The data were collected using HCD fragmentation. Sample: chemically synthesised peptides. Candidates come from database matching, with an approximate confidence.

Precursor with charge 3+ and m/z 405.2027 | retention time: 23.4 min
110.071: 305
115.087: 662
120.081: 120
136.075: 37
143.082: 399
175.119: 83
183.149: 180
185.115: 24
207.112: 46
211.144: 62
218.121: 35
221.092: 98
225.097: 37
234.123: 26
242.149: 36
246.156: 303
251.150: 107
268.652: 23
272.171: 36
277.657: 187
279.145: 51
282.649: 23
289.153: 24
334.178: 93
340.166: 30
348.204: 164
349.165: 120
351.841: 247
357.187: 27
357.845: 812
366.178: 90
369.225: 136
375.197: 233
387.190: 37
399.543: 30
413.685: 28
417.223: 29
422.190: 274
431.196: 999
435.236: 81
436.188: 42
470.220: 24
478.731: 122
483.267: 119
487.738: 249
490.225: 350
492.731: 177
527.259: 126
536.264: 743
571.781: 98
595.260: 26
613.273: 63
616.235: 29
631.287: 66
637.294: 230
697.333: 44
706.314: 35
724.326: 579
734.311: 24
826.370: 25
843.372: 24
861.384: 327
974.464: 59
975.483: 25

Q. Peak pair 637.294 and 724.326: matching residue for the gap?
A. The observed gap, 87.032, agrees with the residue mass of serine (S), 87.032.

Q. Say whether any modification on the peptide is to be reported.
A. None to report.

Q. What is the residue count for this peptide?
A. Residue count: 11.

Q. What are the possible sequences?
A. AAPLHSFDEAR
Posterior probability: 99%

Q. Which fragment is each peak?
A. 175.119 = y1 | 246.156 = y2 | 375.197 = y3 | 490.225 = y4 | 637.294 = y5 | 724.326 = y6 | 861.384 = y7 | 431.196 = y7++ | 974.464 = y8 | 487.738 = y8++ | 536.264 = y9++ | 357.845 = y9+++ | 571.781 = y10++ | 143.082 = b2 | 357.187 = y3-H2O | 706.314 = y6-H2O | 843.372 = y7-H2O | 422.190 = y7-H2O++ | 478.731 = y8-H2O++ | 527.259 = y9-H2O++ | 115.087 = a2 | 183.149 = internal PL-CO | 211.144 = internal PL | 225.097 = internal HS | 251.150 = internal LH | 348.204 = internal PLH | 435.236 = internal PLHS | 697.333 = internal PLHSFD | 110.071 = H immonium | 120.081 = F immonium